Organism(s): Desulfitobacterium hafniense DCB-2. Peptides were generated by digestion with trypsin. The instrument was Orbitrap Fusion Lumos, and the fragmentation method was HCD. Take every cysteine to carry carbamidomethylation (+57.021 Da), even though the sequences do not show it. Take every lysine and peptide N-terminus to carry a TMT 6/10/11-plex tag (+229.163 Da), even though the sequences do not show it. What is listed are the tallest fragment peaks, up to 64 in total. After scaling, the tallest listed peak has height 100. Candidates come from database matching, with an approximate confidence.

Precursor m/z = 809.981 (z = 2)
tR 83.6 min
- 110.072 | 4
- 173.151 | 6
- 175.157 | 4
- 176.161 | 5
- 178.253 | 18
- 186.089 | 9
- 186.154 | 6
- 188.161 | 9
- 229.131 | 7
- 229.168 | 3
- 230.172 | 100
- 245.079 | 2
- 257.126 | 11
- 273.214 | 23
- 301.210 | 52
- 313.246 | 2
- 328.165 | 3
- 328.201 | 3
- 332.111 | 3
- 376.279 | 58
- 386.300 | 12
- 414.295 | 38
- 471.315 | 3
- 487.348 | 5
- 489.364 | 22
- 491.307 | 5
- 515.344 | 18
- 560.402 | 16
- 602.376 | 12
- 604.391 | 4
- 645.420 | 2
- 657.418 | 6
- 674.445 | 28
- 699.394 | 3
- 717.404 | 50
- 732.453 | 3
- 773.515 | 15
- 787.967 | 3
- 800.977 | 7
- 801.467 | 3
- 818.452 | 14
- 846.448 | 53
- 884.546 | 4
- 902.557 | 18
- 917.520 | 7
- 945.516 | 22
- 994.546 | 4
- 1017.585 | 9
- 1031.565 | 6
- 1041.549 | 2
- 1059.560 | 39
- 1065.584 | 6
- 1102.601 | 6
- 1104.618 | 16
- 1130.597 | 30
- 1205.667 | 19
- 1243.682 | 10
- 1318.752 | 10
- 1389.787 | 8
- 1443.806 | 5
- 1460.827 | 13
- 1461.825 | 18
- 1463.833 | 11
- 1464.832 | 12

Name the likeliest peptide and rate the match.
- ALTSDEVNALK	very high, 99%

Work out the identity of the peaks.
186.089 internal NA | 230.172 intact tag | 245.079 internal DE | 273.214 a1 | 301.210 b1 | 332.111 internal SDE | 376.279 y1 | 386.300 a2 | 414.295 b2 | 487.348 a3 | 489.364 y2 | 515.344 b3 | 560.402 y3 | 602.376 b4 | 657.418 y4-NH3 | 674.445 y4 | 699.394 b5-H2O | 717.404 b5 | 773.515 y5 | 800.977 parent-H2O(2+) | 801.467 parent-NH3(2+) | 818.452 a6 | 846.448 b6 | 884.546 y6-H2O | 902.557 y6 | 917.520 a7 | 945.516 b7 | 1017.585 y7 | 1031.565 a8 | 1041.549 b8-H2O | 1059.560 b8 | 1102.601 a9 | 1104.618 y8 | 1130.597 b9 | 1205.667 y9 | 1243.682 b10 | 1318.752 y10

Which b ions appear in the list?
b1, b2, b3, b4, b5, b6, b7, b8, b9 and b10.

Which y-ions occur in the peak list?
y1, y2, y3, y4, y5, y6, y7, y8, y9 and y10.